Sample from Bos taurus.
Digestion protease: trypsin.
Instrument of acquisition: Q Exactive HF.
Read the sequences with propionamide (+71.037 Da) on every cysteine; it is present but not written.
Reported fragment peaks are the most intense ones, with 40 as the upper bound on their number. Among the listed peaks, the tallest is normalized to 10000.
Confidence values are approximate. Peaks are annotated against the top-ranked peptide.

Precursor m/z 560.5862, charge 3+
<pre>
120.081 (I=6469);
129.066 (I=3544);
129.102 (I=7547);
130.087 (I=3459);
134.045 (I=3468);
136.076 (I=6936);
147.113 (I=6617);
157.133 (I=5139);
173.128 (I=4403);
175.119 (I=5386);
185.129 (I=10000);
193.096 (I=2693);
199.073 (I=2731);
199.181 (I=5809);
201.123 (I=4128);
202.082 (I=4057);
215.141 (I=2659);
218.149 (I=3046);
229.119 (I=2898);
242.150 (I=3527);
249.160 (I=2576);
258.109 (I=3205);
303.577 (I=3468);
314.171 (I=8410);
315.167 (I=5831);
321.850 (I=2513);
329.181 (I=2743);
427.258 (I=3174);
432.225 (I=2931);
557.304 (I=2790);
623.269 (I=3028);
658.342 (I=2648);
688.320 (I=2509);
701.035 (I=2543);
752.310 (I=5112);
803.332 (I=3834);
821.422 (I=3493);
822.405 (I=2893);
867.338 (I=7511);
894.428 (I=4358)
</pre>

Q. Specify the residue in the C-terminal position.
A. Lysine, i.e. K.

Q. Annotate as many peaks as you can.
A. 129.102 [y1-H2O]; 130.087 [y1-NH3]; 147.113 [y1]; 201.123 [y2-NH3]; 202.082 [b2]; 218.149 [y2]; 315.167 [b3]; 329.181 [y3-H2O]; 623.269 [y5]; 752.310 [y6]; 867.338 [y7]

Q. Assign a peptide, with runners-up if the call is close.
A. NSLQEQLDEEM(+15.99)EAK (prob. 99%)

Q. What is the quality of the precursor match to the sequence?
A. Theoretical m/z 560.5858; mass error +0.7 ppm.

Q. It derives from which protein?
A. Myosin-11 (MYH11, A0A3Q1LWN6), residues 1353 to 1366.

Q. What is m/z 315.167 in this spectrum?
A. m/z 315.167, ion b3, the first 3 residues (NSL), charge 1+.